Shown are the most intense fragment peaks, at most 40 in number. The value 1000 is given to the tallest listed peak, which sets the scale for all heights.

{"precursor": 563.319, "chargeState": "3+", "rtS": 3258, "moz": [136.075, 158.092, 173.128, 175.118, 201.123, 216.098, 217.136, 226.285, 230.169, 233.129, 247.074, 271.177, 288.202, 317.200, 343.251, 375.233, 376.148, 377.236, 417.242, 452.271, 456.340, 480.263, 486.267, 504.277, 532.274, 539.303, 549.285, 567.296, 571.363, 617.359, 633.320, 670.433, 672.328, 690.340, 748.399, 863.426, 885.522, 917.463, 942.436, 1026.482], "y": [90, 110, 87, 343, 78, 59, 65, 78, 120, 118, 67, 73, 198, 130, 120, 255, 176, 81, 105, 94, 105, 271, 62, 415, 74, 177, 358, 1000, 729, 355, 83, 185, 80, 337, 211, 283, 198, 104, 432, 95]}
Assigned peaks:
158.092: y1-17
175.118: y1
216.098: TGG internal
230.169: intact tag
271.177: y2-17
288.202: y2
343.251: b1
417.242: y3
456.340: b2
532.274: y4
571.363: b3
633.320: y5
670.433: b4
672.328: y6-18
690.340: y6
885.522: b7
917.463: y9
Interpretation: [TMT6plex]-LLDVTGGLGTDELR
Estimated probability: 99%
Modified residues: a TMT 6/10/11-plex tag on the N-terminus
Calculated mass: 1686.9355 Da
Intensity explained: 38%
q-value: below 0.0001
From protein: Ribosomal biogenesis protein LAS1L (LAS1L, Q9Y4W2)
Protein's organism: Homo sapiens

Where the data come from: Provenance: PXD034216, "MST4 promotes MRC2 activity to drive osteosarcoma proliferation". Sample: Homo sapiens. Conditions of this sample: strain: SaOS-2; material: osteosarcoma cells; tmt mix: MST4 overexpression and empty vector control, three replicates each. Protease for the digest: trypsin. Fragment spectra were generated by HCD and measured on Orbitrap Fusion.